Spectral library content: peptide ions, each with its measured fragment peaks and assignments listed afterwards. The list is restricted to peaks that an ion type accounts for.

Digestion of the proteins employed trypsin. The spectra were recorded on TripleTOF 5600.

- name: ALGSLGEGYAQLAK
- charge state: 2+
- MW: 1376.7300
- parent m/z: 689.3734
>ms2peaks
136.075: 7 imm(Y),
157.132: 18 a2,
218.146: 9 y2,
242.151: 19 b3,
311.173: 23 b4-H2O,
329.184: 22 b4,
363.165: 8 internal YAQ,
424.255: 15 b5-H2O,
459.288: 13 y4,
530.331: 24 y5,
693.393: 8 y6,
733.400: 9 y7-NH3,
750.413: 46 y7,
879.463: 25 y8,
918.460: 8 y9-H2O,
936.478: 100 y9,
1029.488: 7 b11-H2O,
1049.565: 31 y10,
1136.588: 9 y11,
1193.617: 47 y12
$$$$
Confidence: confident, 99%

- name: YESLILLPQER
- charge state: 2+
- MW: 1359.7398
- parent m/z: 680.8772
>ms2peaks
136.075: 27 imm(Y),
265.117: 17 a2,
293.116: 39 b2,
355.155: 12 internal PQE,
362.126: 34 b3-H2O,
380.151: 20 b3,
512.247: 22 y4-NH3,
529.266: 68 y4,
642.347: 54 y5,
755.435: 100 y6,
868.517: 63 y7,
1068.640: 41 y9
$$$$
Confidence: confident, 99%

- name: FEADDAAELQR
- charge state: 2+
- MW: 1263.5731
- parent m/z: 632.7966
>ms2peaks
120.079: 69 imm(F),
249.123: 70 a2,
277.117: 63 b2,
286.146: 36 y2-NH3,
545.304: 47 y4,
670.354: 26 y6-NH3,
687.381: 100 y6,
802.417: 33 y7,
917.435: 46 y8,
988.466: 72 y9,
1099.511: 16 y10-H2O
$$$$
Confidence: confident, 99%

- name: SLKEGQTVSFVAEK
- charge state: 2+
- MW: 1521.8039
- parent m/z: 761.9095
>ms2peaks
129.104: 100 y1-H2O,
276.155: 30 y2,
329.215: 16 b3,
347.191: 64 y3,
440.243: 22 b4-H2O,
446.263: 39 y4,
458.260: 56 b4,
515.276: 30 b5,
580.298: 15 b11-NH3++,
593.336: 19 y5,
643.346: 15 b6,
661.859: 28 y12++,
680.369: 69 y6,
744.380: 15 b7,
779.426: 24 y7,
880.482: 53 y8,
1008.552: 29 y9,
1047.549: 19 y10-H2O,
1065.551: 87 y10,
1077.563: 23 b10,
1158.597: 19 b11-H2O,
1176.607: 47 b11,
1194.596: 81 y11,
1322.703: 30 y12
$$$$
Confidence: confident, 99%

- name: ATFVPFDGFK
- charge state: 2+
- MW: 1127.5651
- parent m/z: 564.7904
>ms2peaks
120.080: 38 imm(F),
129.102: 6 y1-H2O,
173.091: 14 b2,
294.184: 7 y2,
302.147: 100 b3-H2O,
320.159: 28 b3,
348.194: 9 internal TFV,
351.208: 36 y3,
360.157: 35 internal PFD,
417.180: 13 internal PFDG,
419.231: 12 b4,
466.224: 22 y4,
498.263: 5 b5-H2O,
613.294: 18 y5,
692.343: 11 y6-H2O,
710.357: 8 y6,
809.419: 50 y7,
956.491: 46 y8
$$$$
Confidence: confident, 99%